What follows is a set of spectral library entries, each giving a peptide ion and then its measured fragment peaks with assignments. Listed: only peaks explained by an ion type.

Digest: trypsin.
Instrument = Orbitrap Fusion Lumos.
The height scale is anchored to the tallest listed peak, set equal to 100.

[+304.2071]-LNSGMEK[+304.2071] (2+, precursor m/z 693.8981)
305.214 59 whole tag
390.303 48 a1+
418.297 100 b1+
451.319 85 y1+
532.341 54 b2+
580.362 46 y2+
591.375 15 a3+
619.373 31 b3+
676.395 29 b4+
684.896 11 precursor-H2O++
685.384 34 precursor-NH3++
711.404 24 y3+
768.423 53 y4+
779.438 17 a5+
807.434 39 b5+
855.453 50 y5+
936.474 60 b6+
969.496 76 y6+
Chance of being right: 0.99

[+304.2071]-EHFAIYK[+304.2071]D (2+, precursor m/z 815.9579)
305.215 20 whole tag
406.259 15 a1+
434.257 69 b1+
469.253 8 internal-HFAI
543.321 19 a2+
566.347 37 y2+
571.315 61 b2+
690.389 30 a3+
718.383 56 b3+
729.410 72 y3+
749.437 23 b7++
761.422 12 a4+
789.421 100 b4+
806.957 17 precursor-H2O++
842.493 28 y4+
874.506 13 a5+
902.504 85 b5+
913.530 48 y5+
1060.594 35 y6+
1065.564 32 b6+
1197.652 25 y7+
Chance of being right: 0.99